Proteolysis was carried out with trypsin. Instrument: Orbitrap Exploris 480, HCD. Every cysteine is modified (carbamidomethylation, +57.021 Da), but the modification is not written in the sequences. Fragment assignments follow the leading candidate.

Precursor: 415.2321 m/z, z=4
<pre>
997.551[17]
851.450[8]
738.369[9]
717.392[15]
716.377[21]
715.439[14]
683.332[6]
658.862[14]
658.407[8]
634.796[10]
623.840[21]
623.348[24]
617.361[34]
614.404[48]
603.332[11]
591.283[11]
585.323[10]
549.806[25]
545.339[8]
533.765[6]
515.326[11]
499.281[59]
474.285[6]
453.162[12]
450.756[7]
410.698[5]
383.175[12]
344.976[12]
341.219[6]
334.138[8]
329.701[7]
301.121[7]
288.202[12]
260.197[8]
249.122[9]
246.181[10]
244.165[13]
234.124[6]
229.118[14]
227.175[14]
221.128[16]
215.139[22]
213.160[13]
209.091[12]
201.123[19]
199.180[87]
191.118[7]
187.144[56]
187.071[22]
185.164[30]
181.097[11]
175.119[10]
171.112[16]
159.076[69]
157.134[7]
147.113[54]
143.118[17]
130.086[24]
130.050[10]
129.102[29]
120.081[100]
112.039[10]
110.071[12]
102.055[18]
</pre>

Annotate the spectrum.
147.113 -> y1 +K, 260.197 -> y2 +L, 450.756 -> y7^2, 997.551 -> y8 +P, 499.281 -> y8^2, 549.806 -> y9^2 +T, 658.862 -> y11^2 +AF, 716.377 -> y12^2 +D, 227.175 -> b2 +LI, 129.102 -> y1-18, 130.086 -> y1-17, 199.180 -> a2, 334.138 -> DAF internal, 738.369 -> PHRAEF internal, 102.055 -> imm. E, 110.071 -> imm. H, 120.081 -> imm. F

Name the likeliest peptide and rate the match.
LIDAFTPHRAEFLK, 99%

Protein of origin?
Pectin degradation protein (pRL110387, Q1M5Z9, Rhizobium johnstonii), residues 99 to 112 (other genes whose proteins hold it: 8).

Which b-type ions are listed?
b2.

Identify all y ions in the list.
y1, y2, y7, y8, y9, y11 and y12.

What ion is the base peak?
m/z 120.081 = imm. F; the immonium ion of phenylalanine.